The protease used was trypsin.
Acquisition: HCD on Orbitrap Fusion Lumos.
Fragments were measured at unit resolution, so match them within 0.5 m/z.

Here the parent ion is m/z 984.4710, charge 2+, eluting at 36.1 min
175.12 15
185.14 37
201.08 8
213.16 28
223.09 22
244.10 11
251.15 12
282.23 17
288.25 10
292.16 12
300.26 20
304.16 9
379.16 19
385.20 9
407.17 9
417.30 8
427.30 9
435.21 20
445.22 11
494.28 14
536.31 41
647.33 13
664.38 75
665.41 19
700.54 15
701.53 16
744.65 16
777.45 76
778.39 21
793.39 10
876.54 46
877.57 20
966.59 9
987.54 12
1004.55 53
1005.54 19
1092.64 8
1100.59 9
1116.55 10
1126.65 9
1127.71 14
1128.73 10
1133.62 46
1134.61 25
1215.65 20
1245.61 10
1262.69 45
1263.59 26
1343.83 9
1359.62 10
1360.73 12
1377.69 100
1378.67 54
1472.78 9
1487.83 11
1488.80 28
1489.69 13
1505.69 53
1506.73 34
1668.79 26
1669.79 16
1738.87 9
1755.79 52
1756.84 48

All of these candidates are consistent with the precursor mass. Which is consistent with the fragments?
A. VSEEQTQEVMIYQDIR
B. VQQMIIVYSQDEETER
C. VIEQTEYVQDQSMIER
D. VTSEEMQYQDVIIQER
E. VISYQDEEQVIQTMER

E, i.e. VISYQDEEQVIQTMER. b and y ions that find a matching peak: 4 for A, 3 for B, 6 for C, 5 for D and 17 for E.

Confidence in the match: very strong
Peak assignments: [(1377.69, "y11"), (777.45, "y6"), (664.38, "y5"), (1378.67, "y11 13C"), (1004.55, "y8"), (1505.69, "y12"), (1755.79, "y14"), (1756.84, "y14 13C"), (876.54, "y7"), (1133.62, "y9"), (1262.69, "y10"), (536.31, "y4"), (185.14, "a2"), (1506.73, "y12 13C"), (1488.80, "y12-NH3"), (213.16, "b2"), (1668.79, "y13"), (1263.59, "y10 13C"), (1134.61, "y9 13C"), (778.39, "y6 13C"), (435.21, "y3"), (300.26, "b3"), (877.57, "y7 13C"), (1005.54, "y8 13C"), (665.41, "y5 13C"), (282.23, "b3-H2O"), (1669.79, "y13 13C"), (175.12, "y1"), (647.33, "y5-NH3"), (1489.69, "y12-NH3 13C"), (987.54, "y8-NH3"), (1360.73, "y11-NH3"), (1487.83, "y12-H2O"), (445.22, "b4-H2O"), (1245.61, "y10-NH3"), (1116.55, "y9-NH3"), (1359.62, "y11-H2O"), (1738.87, "y14-NH3"), (304.16, "y2"), (1092.64, "b9"), (417.30, "y3-H2O")]